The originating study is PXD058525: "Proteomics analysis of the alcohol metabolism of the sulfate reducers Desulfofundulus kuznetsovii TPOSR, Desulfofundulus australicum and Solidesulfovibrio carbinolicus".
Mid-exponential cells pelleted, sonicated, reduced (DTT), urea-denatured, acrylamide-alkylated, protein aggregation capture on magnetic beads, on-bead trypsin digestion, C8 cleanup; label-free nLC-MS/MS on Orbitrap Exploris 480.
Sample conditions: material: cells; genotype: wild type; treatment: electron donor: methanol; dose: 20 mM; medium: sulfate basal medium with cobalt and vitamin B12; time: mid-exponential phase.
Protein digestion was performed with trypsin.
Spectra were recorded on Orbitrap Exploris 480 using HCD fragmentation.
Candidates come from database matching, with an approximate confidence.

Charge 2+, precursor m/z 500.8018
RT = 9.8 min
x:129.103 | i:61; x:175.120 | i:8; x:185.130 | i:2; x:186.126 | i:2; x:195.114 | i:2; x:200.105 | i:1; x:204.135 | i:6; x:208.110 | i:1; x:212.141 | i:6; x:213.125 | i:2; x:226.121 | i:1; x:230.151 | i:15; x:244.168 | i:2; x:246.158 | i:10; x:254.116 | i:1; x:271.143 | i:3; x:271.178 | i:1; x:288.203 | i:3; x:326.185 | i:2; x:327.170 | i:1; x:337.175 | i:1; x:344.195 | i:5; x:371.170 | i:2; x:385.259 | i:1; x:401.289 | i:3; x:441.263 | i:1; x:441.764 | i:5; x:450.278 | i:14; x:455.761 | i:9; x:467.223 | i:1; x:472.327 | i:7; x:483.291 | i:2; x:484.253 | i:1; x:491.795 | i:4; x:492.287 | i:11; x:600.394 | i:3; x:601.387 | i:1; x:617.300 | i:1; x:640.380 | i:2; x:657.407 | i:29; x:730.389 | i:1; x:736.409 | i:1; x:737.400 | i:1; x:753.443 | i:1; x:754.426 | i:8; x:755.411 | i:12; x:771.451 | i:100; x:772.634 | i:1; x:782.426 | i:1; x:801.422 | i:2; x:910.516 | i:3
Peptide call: TKNGQAILR
Match probability: 0.99
PTMs: none
Elemental formula: C42H77N15O13
Precursor mass error: +6.5 ppm
Share of listed intensity explained: 63%
Bonds covered: 7 of 8
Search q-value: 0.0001
Precursor neutral mass: 999.589 Da
Peaks accounted for: y_1 = 175.120, y_2 = 288.203, y_3 = 401.289, y_4 = 472.327, y_6 = 657.407, y_7 = 771.451, y_8++ = 450.278, b_2 = 230.151, b_3 = 344.195, y_2-NH3 = 271.178, y_6-NH3 = 640.380, y_7-NH3 = 754.426, y_8-NH3++ = 441.764, b_2-H2O = 212.141, b_2-NH3 = 213.125, b_3-H2O = 326.185, b_3-NH3 = 327.170, precursor-H2O++ = 491.795, precursor-NH3++ = 492.287, internal AI = 185.130, internal QA = 200.105, internal NGQA = 371.170